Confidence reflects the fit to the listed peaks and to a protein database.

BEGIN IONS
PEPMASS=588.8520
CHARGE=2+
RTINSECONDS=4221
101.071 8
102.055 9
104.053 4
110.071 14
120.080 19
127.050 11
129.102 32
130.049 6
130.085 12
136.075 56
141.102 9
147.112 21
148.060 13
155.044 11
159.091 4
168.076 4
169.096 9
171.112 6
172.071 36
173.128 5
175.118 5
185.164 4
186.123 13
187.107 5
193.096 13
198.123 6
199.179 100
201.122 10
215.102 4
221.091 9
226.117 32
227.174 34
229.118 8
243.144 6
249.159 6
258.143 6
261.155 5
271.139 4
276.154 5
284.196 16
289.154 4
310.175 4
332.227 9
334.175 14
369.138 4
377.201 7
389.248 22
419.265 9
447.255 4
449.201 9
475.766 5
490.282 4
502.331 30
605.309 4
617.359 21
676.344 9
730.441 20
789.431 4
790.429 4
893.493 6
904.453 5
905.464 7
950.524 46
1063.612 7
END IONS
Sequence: ILGYIDIGK[Carbamidomethyl]K (prob. 0.90)
Elemental formula: C55H93N13O15
Explained intensity: 62%
Bonds covered: 9 of 9
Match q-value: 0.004
From protein: Aldehyde dehydrogenase 5, mitochondrial (DASC09_036440, A0AAV5QNR9)
Measured neutral mass: 1175.689 Da
Interpreted peaks:
a2 199.179
imm(Y) 136.075
y8 950.524
b2 227.174
y1-H2O 129.102
y4 502.331
y3 389.248
y5 617.359
y1 147.112
y6 730.441
b3 284.196
LGY internal 334.175
GY-CO internal 193.096
y1-NH3 130.085
ID-CO internal 201.122
y2 332.227
GYID internal 449.201
a4 419.265
GY internal 221.091
ID internal 229.118
y9 1063.612
LG internal 171.112
GK[Carbamidomethyl] internal 243.144
y8++ 475.766
b4 447.255

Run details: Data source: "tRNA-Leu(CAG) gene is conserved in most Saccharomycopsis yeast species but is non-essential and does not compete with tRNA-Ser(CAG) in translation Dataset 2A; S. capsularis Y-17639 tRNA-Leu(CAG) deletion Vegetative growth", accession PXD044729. The origin of the sample is Saccharomycopsis capsularis. Cells from YPD agar (3 days, 25°C) lysed and digested with LysC/trypsin using the Preomics iST kit (whole lysate or iST fractionation); C18 nanoLC with an ACN gradient; Q Exactive data-dependent top-12 HCD acquisition. The sample: strain: NRRL Y-17639; genotype: tRNA-Leu(CAG) deletion; material: cells; medium: YPD agar; time: 3 days vegetative growth. enzyme=trypsin. Precursors were fragmented using HCD; instrument: Q Exactive.